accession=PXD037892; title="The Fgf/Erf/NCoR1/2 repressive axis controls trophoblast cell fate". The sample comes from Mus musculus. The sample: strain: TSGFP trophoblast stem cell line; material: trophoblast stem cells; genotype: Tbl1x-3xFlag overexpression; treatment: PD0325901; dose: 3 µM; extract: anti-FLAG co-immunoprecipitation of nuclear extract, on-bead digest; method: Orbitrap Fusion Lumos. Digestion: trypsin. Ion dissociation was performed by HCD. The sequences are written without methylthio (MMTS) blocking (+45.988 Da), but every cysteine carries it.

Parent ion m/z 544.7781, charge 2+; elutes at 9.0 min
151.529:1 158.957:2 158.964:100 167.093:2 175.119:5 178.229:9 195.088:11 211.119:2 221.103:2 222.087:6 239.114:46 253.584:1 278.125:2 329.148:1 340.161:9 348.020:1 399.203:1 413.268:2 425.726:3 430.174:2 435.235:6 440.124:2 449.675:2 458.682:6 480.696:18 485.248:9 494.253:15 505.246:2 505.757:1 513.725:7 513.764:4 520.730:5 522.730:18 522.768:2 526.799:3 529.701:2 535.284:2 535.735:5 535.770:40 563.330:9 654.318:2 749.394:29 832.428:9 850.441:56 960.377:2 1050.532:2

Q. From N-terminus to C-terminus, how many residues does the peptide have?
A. It has 9 residues.

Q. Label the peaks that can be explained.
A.
y1	175.12
y3	435.24
y4	563.33
y6	749.39
y7	850.44
y7^2+	425.73
y8^2+	494.25
b2	239.11
b3	340.16
b6	654.32
y7-H2O	832.43
y8-H2O^2+	485.25
b2-H2O	221.10
a2	211.12
p-H2O^2+	535.77

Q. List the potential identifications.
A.
#1 THTGEKPYR - 99%

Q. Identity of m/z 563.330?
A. The identity of the m/z 563.330 peak is y4: the last 4 residues (KPYR), charge 1+.

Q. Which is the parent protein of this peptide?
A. Zinc finger protein 354A (Znf354a, Q61751), residues 482 to 490 (shared; other genes: 17).